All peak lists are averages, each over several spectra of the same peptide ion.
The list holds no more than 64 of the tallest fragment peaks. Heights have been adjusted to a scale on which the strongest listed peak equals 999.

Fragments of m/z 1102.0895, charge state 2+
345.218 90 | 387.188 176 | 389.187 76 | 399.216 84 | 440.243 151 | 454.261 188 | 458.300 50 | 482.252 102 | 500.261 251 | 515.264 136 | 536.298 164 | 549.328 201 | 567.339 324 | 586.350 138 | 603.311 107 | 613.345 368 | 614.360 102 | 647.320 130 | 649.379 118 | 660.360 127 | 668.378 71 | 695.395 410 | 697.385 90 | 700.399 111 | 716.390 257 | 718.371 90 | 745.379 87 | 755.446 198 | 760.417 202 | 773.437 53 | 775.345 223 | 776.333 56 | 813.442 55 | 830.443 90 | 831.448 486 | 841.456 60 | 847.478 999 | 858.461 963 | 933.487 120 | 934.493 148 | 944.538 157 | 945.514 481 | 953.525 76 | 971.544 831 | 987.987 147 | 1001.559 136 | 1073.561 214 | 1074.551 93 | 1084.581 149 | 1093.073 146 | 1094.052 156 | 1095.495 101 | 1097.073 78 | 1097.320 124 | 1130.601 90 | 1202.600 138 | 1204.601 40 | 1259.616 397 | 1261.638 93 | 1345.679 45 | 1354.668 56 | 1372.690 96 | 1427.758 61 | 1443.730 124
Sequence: TGDLILFALGEQSSANQILGR
Certainty: 0.99
Alternatives: none found
Modified residues: none | Chemical formula: C96H159N27O32 | Calculated monoisotopic mass: 2202.1644 Da | Order not shown by the fragments: T1-L4, S14-A15, L19-R21
Ions assigned:
345.218 90 y3 | 387.188 176 b4 | 389.187 76 unknown | 399.216 84 internal-GDLI | 440.243 151 unknown | 454.261 188 unknown | 458.300 50 y4 | 482.252 102 b5-H2O | 500.261 251 b5 | 515.264 136 unknown | 536.298 164 unknown | 549.328 201 unknown | 567.339 324 unknown | 586.350 138 y5 | 603.311 107 unknown | 613.345 368 b6 | 614.360 102 unknown | 647.320 130 unknown | 649.379 118 unknown | 660.360 127 unknown | 668.378 71 unknown | 695.395 410 unknown | 697.385 90 unknown | 700.399 111 y6 | 716.390 257 unknown | 718.371 90 unknown | 745.379 87 unknown | 755.446 198 unknown | 760.417 202 b7 | 773.437 53 unknown | 775.345 223 unknown | 776.333 56 unknown | 813.442 55 b8-H2O | 830.443 90 unknown | 831.448 486 b8 | 841.456 60 y8-NH3 | 847.478 999 unknown | 858.461 963 y8 | 933.487 120 unknown | 934.493 148 unknown | 944.538 157 b9 | 945.514 481 y9 | 953.525 76 unknown | 971.544 831 unknown | 987.987 147 unknown | 1001.559 136 b10 | 1073.561 214 y10 | 1074.551 93 y10 iso1 | 1084.581 149 unknown | 1093.073 146 precursor-H2O^2 | 1094.052 156 unknown | 1095.495 101 unknown | 1097.073 78 unknown | 1097.320 124 unknown | 1130.601 90 b11 | 1202.600 138 y11 | 1204.601 40 unknown | 1259.616 397 y12 | 1261.638 93 unknown | 1345.679 45 b13 | 1354.668 56 y13-H2O | 1372.690 96 y13 | 1427.758 61 unknown | 1443.730 124 y14

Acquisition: This sample is of Zea mays origin. Acquired with CID fragmentation.